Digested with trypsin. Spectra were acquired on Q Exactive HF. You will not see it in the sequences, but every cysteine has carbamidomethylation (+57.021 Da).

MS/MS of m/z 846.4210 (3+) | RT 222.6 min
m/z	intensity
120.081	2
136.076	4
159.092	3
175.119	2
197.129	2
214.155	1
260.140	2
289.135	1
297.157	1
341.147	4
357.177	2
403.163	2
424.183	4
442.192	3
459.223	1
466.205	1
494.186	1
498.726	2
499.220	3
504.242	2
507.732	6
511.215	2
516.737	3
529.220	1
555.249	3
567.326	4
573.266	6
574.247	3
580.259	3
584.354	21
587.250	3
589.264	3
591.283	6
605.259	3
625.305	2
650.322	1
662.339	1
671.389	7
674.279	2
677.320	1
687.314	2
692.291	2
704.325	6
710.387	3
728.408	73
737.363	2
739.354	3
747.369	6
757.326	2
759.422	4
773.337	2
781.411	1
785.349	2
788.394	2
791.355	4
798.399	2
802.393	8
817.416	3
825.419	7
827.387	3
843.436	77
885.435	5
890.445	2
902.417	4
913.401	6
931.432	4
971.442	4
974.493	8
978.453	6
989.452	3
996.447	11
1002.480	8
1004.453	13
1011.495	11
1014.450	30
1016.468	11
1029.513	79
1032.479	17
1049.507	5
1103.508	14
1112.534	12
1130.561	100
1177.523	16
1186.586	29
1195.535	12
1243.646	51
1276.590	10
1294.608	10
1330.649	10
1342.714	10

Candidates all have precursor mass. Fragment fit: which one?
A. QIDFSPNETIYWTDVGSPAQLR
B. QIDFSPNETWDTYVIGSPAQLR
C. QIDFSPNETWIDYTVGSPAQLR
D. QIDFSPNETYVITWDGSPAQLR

(D)
Looking at matched b and y ions, we get 9 for A, 9 for B, 9 for C and 16 for D.

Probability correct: 99%
Explained peaks: 120.08 [imm. F], 136.08 [imm. Y], 159.09 [imm. W], 175.12 [y(1)], 214.16 [a(2)], 297.16 [PAQ internal], 341.15 [PNE internal], 357.18 [b(3)], 403.16 [TWD internal], 442.19 [PNET internal], 504.24 [b(4)], 567.33 [y(5)-NH3], 573.27 [b(5)-H2O], 574.25 [b(5)-NH3], 584.35 [y(5)], 591.28 [b(5)], 605.26 [PNETY internal], 671.39 [y(6)], 704.33 [PNETYV internal], 710.39 [y(7)-H2O], 728.41 [y(7)], 785.35 [b(7)-NH3], 825.42 [y(8)-H2O], 843.44 [y(8)], 913.40 [b(8)-H2O], 931.43 [b(8)], 1011.50 [y(9)-H2O], 1014.45 [b(9)-H2O], 1029.51 [y(9)], 1032.48 [b(9)], 1112.53 [y(10)-H2O], 1130.56 [y(10)], 1177.52 [b(10)-H2O], 1195.54 [b(10)], 1243.65 [y(11)], 1276.59 [b(11)-H2O], 1294.61 [b(11)], 1342.71 [y(12)]